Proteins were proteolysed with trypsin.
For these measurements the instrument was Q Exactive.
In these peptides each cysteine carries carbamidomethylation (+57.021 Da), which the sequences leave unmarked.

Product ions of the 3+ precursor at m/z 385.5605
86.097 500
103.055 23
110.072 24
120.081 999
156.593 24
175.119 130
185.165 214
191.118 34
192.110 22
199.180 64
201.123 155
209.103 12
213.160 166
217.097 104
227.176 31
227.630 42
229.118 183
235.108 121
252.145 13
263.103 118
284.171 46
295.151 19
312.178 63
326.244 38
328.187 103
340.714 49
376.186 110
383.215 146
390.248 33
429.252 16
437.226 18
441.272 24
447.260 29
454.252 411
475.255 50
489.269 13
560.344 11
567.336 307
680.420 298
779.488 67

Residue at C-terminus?
Arginine, symbol R.

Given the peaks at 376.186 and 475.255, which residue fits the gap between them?
The interval measures 99.069 and matches valine (V), residue mass 99.068.

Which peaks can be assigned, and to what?
175.12: y(1); 312.18: y(2); 156.59: y(2)²⁺; 383.22: y(3); 192.11: y(3)²⁺; 454.25: y(4); 227.63: y(4)²⁺; 567.34: y(5); 284.17: y(5)²⁺; 680.42: y(6); 340.71: y(6)²⁺; 779.49: y(7); 390.25: y(7)²⁺; 263.10: b(2); 376.19: b(3); 475.26: b(4); 295.15: y(2)-NH3; 437.23: y(4)-NH3; 235.11: a(2); 447.26: a(4); 185.17: int LV-CO; 199.18: int LL-CO; 201.12: int DL-CO; 209.10: int AH; 213.16: int LV; 227.18: int LL; 229.12: int DL; 326.24: int LVL; 328.19: int DLV; 441.27: int DLVL; 86.10: imm L/I; 110.07: imm H; 120.08: imm F

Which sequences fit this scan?
FDLVLLAAHR - very high, 99%